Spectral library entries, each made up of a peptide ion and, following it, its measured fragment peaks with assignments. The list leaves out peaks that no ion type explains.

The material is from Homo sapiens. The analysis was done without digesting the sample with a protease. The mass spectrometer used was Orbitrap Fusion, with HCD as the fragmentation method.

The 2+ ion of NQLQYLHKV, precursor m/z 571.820
84.04	309	immonium Q-NH3
84.08	488	immonium K-NH3
86.10	532	immonium L/I
87.06	397	a1
101.07	178	immonium Q
110.07	999	immonium H
136.08	233	immonium Y
223.16	85	internal LH-CO
226.08	608	b2-NH3
229.16	83	y2-NH3
242.15	274	internal QL
243.11	901	b2
246.18	410	y2
251.15	277	internal LH
266.16	573	internal HK
292.13	86	internal QY
339.17	96	b3-NH3
356.20	252	b3
379.25	88	internal LHK
383.24	499	y3
405.22	203	internal LQY
414.22	141	internal YLH
496.33	127	y4
513.28	133	b8++
542.31	140	internal YLHK
562.82	109	precursor-H2O++
563.31	228	precursor-NH3++
659.39	268	y5
770.43	264	y6-NH3
787.45	359	y6
897.46	94	b7
900.54	891	y7
Confidence: 0.99

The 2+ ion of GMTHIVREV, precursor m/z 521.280
84.04	48	immonium E-H2O
86.10	439	immonium L/I
102.05	44	immonium E
110.07	999	immonium H
161.07	149	a2
189.07	89	b2
223.16	329	internal HI-CO
239.11	138	internal TH
251.15	378	internal HI
352.20	43	internal THI
376.72	278	y6++
386.20	63	y3-NH3
399.18	51	a4
403.23	160	y3
427.18	75	b4
427.25	151	y7++
462.74	70	b8++
502.30	339	y4
512.27	129	precursor-H2O++
540.26	59	b5
615.38	496	y5
752.44	226	y6
853.49	151	y7
Confidence: 0.99